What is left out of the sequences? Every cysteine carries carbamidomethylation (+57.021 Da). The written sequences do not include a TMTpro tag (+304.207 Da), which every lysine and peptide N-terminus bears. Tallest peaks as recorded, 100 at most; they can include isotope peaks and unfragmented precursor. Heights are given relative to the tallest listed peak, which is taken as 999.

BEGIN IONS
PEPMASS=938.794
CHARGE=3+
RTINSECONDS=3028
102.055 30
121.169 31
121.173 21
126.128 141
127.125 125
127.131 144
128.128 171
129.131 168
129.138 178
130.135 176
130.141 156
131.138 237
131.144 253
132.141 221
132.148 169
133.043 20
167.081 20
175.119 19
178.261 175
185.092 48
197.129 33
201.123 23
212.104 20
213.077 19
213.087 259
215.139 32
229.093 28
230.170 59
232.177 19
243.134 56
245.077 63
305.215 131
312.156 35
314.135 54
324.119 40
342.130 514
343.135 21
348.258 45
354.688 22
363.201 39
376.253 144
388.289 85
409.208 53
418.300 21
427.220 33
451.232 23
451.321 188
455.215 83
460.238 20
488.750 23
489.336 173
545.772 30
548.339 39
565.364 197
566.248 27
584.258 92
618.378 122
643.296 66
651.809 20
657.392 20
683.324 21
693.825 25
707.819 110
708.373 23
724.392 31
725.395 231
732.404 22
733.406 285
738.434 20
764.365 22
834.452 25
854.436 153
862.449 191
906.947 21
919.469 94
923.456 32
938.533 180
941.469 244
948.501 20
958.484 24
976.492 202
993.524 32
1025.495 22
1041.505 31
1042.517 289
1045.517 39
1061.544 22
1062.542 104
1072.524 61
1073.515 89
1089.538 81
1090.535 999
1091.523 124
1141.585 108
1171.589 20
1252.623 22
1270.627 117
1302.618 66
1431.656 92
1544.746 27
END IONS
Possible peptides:
1. AIEDEGGNPDEIEVTSECNK (very strong, 99%)
Formula: C104[13C]14H190N26[15N]4O46S | Calculated mass: 2813.3522 Da | Cleavages seen: 18 of 19 | Protein match: Scaffold attachment factor B1 (Safb, D3YXK2) | Position in protein: 64-83
Peak labels: immonium E (102.055), reporter (126.128), reporter (127.125), reporter (127.131), reporter (128.128), reporter (129.131), reporter (129.138), reporter (130.135), reporter (130.141), reporter (131.138), reporter (131.144), reporter (132.141), reporter (132.148), immonium C(cam) (133.043), int. PD-CO (185.092), int. VT (201.123), int. NP (212.104), int. PD (213.087), int. IE-CO (215.139), int. GGN (229.093), int. IE (243.134), int. ED (245.077), whole tag (305.215), int. PDE-H2O (324.119), int. PDE (342.130), int. PDE iso1 (343.135), a1 (348.258), y3-NH3++ (354.688), y3++ (363.201), b1 (376.253), y1 (451.321), int. PDEI (455.215), b2 (489.336), y2-NH3 (548.339), y2 (565.364), int. PDEIE (584.258), b3 (618.378), int. PDEIEV (683.324), y3-NH3 (708.373), y3 (725.395), b4 (733.406), a5 (834.452), y4 (854.436), b5 (862.449), b6 (919.469), y5-H2O (923.456), y5 (941.469), a7 (948.501), b7-H2O (958.484), b7 (976.492), y6-NH3 (1025.495), y6 (1042.517), a8 (1062.542), b8-H2O (1072.524), b8-NH3 (1073.515), b8 (1090.535), y7 (1141.585), y8-H2O (1252.623), y8 (1270.627), b10 (1302.618), b11 (1431.656), b12 (1544.746)

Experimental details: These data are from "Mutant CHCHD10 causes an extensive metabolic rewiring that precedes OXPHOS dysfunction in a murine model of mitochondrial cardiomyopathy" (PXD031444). The origin of the sample is Mus musculus. Sample conditions: material: heart. Peptides were generated by digestion with trypsin. MS/MS on Orbitrap Fusion Lumos, fragmentation by HCD.